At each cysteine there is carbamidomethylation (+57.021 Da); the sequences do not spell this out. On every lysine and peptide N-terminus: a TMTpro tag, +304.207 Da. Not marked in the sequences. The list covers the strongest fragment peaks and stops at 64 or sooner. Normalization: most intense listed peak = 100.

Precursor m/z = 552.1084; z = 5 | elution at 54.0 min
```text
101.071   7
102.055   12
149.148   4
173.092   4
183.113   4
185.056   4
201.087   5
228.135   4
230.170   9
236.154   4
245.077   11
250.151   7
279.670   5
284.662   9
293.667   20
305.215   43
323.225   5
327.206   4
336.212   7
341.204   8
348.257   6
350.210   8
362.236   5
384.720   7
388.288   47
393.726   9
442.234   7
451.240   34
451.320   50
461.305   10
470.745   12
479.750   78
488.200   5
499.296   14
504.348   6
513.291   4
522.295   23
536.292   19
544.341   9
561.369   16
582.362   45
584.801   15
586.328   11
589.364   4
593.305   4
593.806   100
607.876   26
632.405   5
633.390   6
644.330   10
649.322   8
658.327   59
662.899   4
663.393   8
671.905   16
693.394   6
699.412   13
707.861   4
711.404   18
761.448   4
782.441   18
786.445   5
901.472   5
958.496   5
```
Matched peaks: 101.071 [imm Q], 102.055 [imm E], 173.092 [internal AE-28], 201.087 [internal AE], 228.135 [internal VQ], 245.077 [internal DE], 250.151 [b(2)(2+)], 284.662 [b(3)-18(2+)], 293.667 [b(3)(2+)], 305.215 [whole tag], 341.204 [b(4)-18(2+)], 350.210 [b(4)(2+)], 362.236 [b(1)], 384.720 [b(5)-18(2+)], 393.726 [b(5)(2+)], 442.234 [b(6)-18(2+)], 451.240 [b(6)(2+)], 451.320 [y(1)], 470.745 [b(7)-18(2+)], 479.750 [b(7)(2+)], 499.296 [b(2)], 504.348 [internal KA], 536.292 [b(8)(2+)], 561.369 [internal QK], 582.362 [y(2)], 584.801 [b(9)-18(2+)], 586.328 [b(3)], 593.806 [b(9)(2+)], 607.876 [y(5)(2+)], 632.405 [internal QKA], 633.390 [internal KAE], 649.322 [b(10)-18(2+)], 658.327 [b(10)(2+)], 662.899 [y(6)-18(2+)], 663.393 [y(6)-17(2+)], 671.905 [y(6)(2+)], 693.394 [y(3)-18], 699.412 [b(4)], 707.861 [b(11)(2+)], 711.404 [y(3)], 761.448 [internal QKAE], 782.441 [y(4)], 786.445 [b(5)], 901.472 [b(6)], 958.496 [b(7)]
Peptide: GHSLSDGLDEVQKAEMK (99%)
Modifications: only the fixed ones
Elemental formula: C100[13C]21H201N25[15N]6O38S
Calculated mass: 2755.4996 Da
Mass error: +2.2 ppm
Intensity explained: 82%
Bond coverage: 16 of 16
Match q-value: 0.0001
Protein: Metaxin-2 (Mtx2, O88441)
Organism: Mus musculus
Order taken from the database: none

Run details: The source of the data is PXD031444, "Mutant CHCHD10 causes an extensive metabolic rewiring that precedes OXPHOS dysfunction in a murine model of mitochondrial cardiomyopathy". The origin of the sample is Mus musculus. Conditions of this sample: material: heart. The proteins underwent trypsin digestion. Recorded with HCD fragmentation (instrument: Orbitrap Fusion Lumos).